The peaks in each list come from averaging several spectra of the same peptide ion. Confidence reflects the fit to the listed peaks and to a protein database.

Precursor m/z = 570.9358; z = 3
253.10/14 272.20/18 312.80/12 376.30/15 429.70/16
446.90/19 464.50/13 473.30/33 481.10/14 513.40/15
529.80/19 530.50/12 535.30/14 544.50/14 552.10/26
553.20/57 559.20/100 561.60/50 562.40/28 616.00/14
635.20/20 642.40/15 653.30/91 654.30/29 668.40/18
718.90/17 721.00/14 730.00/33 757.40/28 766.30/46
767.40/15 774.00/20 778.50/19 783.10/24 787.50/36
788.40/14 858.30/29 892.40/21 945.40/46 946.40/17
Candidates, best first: {"HDIDTALSTDEHTQK": 0.99}
Monoisotopic mass: 1709.7857 Da | Share of listed intensity explained: 64% | Cleavages seen: 12 of 14 | Order not fixed by the main ion series: I3-D4, T5-A6
Fragment matches: y3 +TQK at 376.30; y4 +H at 513.40; y5 +E at 642.40; y6 +D at 757.40; y7 +T at 858.30; y7 2+ at 429.70; y8 +S at 945.40; y8 2+ at 473.30; y9 2+ +L at 529.80; y11 2+ +TA at 616.00; y13 2+ +ID at 730.00; y14 2+ +D at 787.50; b2 +HD at 253.10; b4 +ID at 481.10; b6 +TA at 653.30; b7 +L at 766.30; b10 2+ +STD at 535.30; b12 2+ +EH at 668.40; b13 2+ +T at 718.90; b14 2+ +Q at 783.10; y13-H2O 2+ at 721.00; y14-H2O 2+ at 778.50; b6-H2O at 635.20; b14-H2O 2+ at 774.00; b6 iso1 at 654.30; b7 iso1 at 767.40; y8 iso1 at 946.40

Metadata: The sample was sourced from Schizosaccharomyces pombe. Peptide fragmentation: CID. The fragment scans are low resolution (about ±0.5 m/z).